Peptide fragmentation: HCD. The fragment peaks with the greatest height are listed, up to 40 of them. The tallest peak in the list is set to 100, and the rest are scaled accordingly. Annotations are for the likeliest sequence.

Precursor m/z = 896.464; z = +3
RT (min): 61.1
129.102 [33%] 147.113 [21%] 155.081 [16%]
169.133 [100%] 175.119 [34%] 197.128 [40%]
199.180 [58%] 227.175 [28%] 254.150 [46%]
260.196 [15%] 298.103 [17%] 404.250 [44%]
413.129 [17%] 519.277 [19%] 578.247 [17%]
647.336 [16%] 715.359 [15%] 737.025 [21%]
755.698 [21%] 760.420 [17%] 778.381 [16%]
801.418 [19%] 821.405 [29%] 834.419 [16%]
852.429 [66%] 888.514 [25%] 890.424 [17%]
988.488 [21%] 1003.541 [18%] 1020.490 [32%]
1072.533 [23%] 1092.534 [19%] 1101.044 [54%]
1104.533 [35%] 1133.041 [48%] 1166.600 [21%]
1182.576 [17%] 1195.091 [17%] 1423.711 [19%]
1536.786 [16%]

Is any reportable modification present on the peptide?
Yes, this peptide has oxidation on M12.

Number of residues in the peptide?
Residue count: 25.

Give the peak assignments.
147.113 y_1 +K, 260.196 y_2 +I, 404.250 y_4 +GS, 519.277 y_5 +D, 647.336 y_6 +Q, 760.420 y_7 +L, 888.514 y_8 +K, 1003.541 y_9 +D, 1166.600 y_10 +Y, 1423.711 y_12 +EQ, 1536.786 y_13 +L, 1020.490 y_18^2+, 1104.533 y_20^2+ +PA, 1133.041 y_21^2+ +G, 1182.576 y_22^2+ +V, 227.175 b_2 +IL, 129.102 y_1-H2O, 988.488 y_18-CH4SO^2+, 1072.533 y_20-CH4SO^2+, 1101.044 y_21-CH4SO^2+, 199.180 a_2, 254.150 internal PVG

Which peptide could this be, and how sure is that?
ILPVGPAGGNQM(+15.99)LEQYDKLQDGSIK, probability 99%